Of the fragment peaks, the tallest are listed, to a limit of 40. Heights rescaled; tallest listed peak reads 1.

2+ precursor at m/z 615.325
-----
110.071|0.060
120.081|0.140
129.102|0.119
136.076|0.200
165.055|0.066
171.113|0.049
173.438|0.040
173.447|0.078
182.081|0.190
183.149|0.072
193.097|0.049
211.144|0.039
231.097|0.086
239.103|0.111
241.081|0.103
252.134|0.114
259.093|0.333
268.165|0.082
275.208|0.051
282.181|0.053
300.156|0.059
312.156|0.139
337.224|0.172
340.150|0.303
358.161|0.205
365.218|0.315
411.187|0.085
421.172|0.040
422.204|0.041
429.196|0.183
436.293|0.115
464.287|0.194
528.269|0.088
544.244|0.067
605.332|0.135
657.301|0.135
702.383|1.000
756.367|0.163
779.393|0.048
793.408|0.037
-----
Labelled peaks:
- y1 +Y, 182.081
- y2 +G, 239.103
- y6, 605.332
- y7 +P, 702.383
- b2 +EE, 259.093
- b3 +V, 358.161
- b4 +A, 429.196
- b5 +V, 528.269
- b8 +PPG, 779.393
- b2-H2O, 241.081
- b3-H2O, 340.150
- b4-H2O, 411.187
- a2, 231.097
- internal VA, 171.113
- internal PPG, 252.134
- internal AVP, 268.165
- internal EVA, 300.156
- internal AVPP, 365.218
- internal PPGLV, 464.287
- imm Y, 136.076
Peptide matches:
  EEVAVPPGLVGY | very high, 99%
Explained intensity: 70%
Taxon: Homo sapiens
Neutral mass: 1228.635 Da

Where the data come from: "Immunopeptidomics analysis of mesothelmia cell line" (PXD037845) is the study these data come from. The specimen is from Homo sapiens. Digestion enzyme: none used. The spectra were recorded on Orbitrap Fusion.